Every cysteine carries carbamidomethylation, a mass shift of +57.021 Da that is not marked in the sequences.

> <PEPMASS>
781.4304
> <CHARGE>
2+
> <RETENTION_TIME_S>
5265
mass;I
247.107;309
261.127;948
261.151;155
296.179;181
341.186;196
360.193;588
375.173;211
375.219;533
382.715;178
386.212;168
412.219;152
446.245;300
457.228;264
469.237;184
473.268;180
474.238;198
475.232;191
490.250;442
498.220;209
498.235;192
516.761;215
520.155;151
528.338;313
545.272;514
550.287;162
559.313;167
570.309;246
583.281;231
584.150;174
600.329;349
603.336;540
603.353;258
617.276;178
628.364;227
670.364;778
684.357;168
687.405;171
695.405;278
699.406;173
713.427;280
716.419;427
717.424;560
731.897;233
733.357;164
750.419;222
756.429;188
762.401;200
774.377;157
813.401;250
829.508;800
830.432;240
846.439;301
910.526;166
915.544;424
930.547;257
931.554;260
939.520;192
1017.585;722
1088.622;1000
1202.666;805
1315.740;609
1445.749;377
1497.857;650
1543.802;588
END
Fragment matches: 375.219 (y3); 490.250 (y4); 603.336 (y5); 716.419 (y6); 829.508 (y7); 930.547 (y8); 1017.585 (y9); 1088.622 (y10); 1202.666 (y11); 1315.740 (y12); 731.897 (y13^2+); 247.107 (b2); 360.193 (b3); 474.238 (b4); 545.272 (b5); 733.357 (b7); 846.439 (b8); 1445.749 (y13-17); 446.245 (a4); 261.127 (int M[+15.9949]L); 375.173 (int M[+15.9949]LN); 457.228 (int LLDD); 931.554 (y8 M+1)
Interpretation: VM[+15.9949]LNASTLLLDDIK
P(correct): 99%
Modified residues: oxidation on M2; Molecular formula: C68H120N16O23S; Calculated mass: 1560.8433 Da; Explained intensity: 51%; Observed mass: 1560.846 Da; Order not fixed by the main ion series: D12-K14

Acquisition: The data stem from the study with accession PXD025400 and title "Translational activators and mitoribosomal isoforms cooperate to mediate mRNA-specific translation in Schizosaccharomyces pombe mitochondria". Biological source: Schizosaccharomyces pombe 927. Recorded for this sample: material: mitochondria; extract: anti-cMyc immunoprecipitate. Proteolysis: trypsin. Acquisition instrument: timsTOF Pro.